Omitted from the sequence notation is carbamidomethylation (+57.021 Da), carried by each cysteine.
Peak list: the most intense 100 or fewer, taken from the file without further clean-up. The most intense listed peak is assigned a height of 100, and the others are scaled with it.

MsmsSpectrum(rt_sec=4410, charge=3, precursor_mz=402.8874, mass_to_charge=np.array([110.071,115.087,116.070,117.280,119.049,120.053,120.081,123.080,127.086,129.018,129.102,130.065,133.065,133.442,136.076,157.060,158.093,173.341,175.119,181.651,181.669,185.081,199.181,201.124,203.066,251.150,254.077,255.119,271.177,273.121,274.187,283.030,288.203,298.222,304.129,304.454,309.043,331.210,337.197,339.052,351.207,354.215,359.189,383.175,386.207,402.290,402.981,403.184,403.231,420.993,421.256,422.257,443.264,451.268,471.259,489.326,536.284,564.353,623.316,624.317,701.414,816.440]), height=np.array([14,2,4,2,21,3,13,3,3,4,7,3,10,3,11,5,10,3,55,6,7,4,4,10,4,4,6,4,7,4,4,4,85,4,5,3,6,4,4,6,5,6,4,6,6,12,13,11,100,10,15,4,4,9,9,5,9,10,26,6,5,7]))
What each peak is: y1 = 175.12; y2 = 274.19; y3 = 421.26; y4 = 536.28; y5 = 623.32; b5 = 471.26; y1-NH3 = 158.09; a5 = 443.26; Imm-F = 120.08; y3 M+1 = 422.26; y5 M+1 = 624.32
Peptide: KVGDALSDFVR (99%)
Molecular formula: C53H87N15O17; Calculated mass: 1205.6404 Da; Precursor error: -0.1 ppm; Cleavages seen: 6 of 10; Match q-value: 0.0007; From protein: Possible GDP-mannose 4,6-dehydratase Gca (GDP-D-mannose dehydratase) (gca, O53634); Protein positions: 177-187; Protein's organism: Mycobacterium tuberculosis

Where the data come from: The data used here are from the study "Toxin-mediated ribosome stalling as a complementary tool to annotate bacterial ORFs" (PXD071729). Organism of origin: Mycobacterium tuberculosis H37Rv. Cleaved with trypsin. Analysis was carried out on Orbitrap Eclipse.